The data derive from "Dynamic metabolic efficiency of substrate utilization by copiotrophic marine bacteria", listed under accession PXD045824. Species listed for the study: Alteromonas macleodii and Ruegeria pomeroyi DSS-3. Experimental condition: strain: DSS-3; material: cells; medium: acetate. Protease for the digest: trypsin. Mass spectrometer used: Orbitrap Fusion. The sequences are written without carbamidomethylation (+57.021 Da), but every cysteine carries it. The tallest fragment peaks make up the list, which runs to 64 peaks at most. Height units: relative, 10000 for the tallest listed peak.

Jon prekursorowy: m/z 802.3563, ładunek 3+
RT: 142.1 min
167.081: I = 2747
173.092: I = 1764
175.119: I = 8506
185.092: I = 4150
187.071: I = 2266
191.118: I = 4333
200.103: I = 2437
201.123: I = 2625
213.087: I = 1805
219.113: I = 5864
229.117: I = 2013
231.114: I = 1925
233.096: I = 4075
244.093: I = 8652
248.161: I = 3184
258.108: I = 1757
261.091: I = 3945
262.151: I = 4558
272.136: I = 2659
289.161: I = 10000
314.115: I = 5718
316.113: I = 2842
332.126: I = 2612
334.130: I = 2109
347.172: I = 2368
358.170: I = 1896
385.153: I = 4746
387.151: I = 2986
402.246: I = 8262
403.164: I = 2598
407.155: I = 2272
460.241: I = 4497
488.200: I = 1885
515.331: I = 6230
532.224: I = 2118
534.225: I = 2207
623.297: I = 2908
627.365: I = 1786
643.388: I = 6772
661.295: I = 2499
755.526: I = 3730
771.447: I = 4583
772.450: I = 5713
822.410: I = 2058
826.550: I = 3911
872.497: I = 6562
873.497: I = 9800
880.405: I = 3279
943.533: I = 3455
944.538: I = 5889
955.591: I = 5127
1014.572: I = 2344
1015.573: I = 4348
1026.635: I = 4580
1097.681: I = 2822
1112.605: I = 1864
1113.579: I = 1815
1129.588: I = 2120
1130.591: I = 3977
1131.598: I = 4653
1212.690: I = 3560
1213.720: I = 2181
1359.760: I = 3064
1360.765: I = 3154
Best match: WDSMGEFCALGESLNFLADSR [weak]
Peak annotations:
- y1 +R, 175.119
- y2 +S, 262.151
- y7, 822.410
Probably co-isolated: DQFDAAEAGLLALLR, 2+, precursor 801.93. Ions: b2 244.093, y8 826.550, y9 955.591, y10 1026.635, y12 1212.690, y13 1359.760